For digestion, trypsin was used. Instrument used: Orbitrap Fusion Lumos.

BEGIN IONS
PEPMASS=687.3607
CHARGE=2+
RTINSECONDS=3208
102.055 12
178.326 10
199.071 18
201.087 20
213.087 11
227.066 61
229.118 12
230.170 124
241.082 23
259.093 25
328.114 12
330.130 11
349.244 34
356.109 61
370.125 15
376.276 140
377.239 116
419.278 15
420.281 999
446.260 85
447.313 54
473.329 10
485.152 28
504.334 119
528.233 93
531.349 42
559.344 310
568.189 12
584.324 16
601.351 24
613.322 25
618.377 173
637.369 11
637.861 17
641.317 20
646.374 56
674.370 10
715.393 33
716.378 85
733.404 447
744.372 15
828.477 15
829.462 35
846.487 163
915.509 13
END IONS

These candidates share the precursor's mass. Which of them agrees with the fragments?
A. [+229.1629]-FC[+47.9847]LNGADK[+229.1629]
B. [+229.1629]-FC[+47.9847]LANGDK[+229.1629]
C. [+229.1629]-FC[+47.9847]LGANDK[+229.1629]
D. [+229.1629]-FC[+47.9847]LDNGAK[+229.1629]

Answer D: [+229.1629]-FC[+47.9847]LDNGAK[+229.1629].

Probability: 90%
Identified fragments: 229.118 int. LD, 230.170 intact tag, 349.244 a1, 376.276 y1, 377.239 b1, 447.313 y2, 504.334 y3, 528.233 b2, 601.351 y4-NH3, 613.322 a3, 618.377 y4, 641.317 b3, 715.393 y5-H2O, 716.378 y5-NH3, 733.404 y5, 828.477 y6-H2O, 829.462 y6-NH3, 846.487 y6